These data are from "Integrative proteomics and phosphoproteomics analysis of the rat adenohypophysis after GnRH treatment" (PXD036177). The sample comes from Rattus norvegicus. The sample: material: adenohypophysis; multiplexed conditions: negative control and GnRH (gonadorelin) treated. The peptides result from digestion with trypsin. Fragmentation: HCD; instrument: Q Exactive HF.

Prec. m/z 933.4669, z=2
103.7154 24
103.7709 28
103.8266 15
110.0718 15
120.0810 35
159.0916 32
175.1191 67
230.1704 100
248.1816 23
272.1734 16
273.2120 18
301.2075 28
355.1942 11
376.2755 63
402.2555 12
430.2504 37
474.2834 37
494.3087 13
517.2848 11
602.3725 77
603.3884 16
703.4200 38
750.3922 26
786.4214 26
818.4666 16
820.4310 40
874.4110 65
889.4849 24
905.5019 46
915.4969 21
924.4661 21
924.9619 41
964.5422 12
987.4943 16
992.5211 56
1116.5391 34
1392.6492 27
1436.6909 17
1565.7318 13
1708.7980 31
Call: [TMT6plex]-AESNQDLEFEWLR (99%)
Formula: C80[13C]4H125N20[15N]O27; Error: +1.8 ppm; Intensity explained: 56%; Source protein: Cell surface glycoprotein MUC18 (Mcam, Q9EPF2); Species: Rattus norvegicus; Observed mass: 1864.919 Da; Residues the ladder does not order: N4-D6, F9-E10, W11-L12
Explained peaks:
intact tag	230.1704
y1	175.1191
b6	874.4110
y7	992.5211
precursor-H2O++ M+1	924.9619
b2	430.2504
y3	474.2834
immonium F	120.0810
b8	1116.5391
immonium W	159.0916
b1	301.2075
b10	1392.6492
y5	750.3922
precursor-H2O++	924.4661
a1	273.2120
y11	1436.6909
b7	987.4943
y12	1565.7318
a2	402.2555
b3	517.2848